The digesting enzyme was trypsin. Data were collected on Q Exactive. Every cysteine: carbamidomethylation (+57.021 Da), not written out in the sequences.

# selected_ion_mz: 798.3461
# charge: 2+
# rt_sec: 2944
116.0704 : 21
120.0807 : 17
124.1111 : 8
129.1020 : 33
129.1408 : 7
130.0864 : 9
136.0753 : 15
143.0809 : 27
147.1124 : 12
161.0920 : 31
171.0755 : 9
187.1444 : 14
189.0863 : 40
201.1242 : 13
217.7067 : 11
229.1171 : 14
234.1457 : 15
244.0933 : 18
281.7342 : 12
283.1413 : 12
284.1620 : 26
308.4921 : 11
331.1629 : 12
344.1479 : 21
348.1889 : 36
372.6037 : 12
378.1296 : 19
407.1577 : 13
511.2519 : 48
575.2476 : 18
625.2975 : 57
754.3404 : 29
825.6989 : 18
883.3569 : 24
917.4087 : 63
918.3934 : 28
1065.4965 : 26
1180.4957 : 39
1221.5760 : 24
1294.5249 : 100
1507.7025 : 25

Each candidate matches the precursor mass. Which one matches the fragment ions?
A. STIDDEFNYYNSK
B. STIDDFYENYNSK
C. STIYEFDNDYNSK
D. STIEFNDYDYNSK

B, peptide STIDDFYENYNSK.

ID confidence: high
Interpreted peaks: y10 = 1294.5249, y7 = 917.4087, y5 = 625.2975, y4 = 511.2519, b2 = 189.0863, y3 = 348.1889, y1-H2O = 129.1020, a2 = 161.0920, y6 = 754.3404, b3-H2O = 284.1620, internal-IDD = 344.1479, internal-DDF = 378.1296, internal-EN = 244.0933, immonium F = 120.0807, y2 = 234.1457, immonium Y = 136.0753, internal-ID = 229.1171, internal-YEN = 407.1577, internal-ID-CO = 201.1242, y3-NH3 = 331.1629, y1 = 147.1124, y1-NH3 = 130.0864, b2-H2O = 171.0755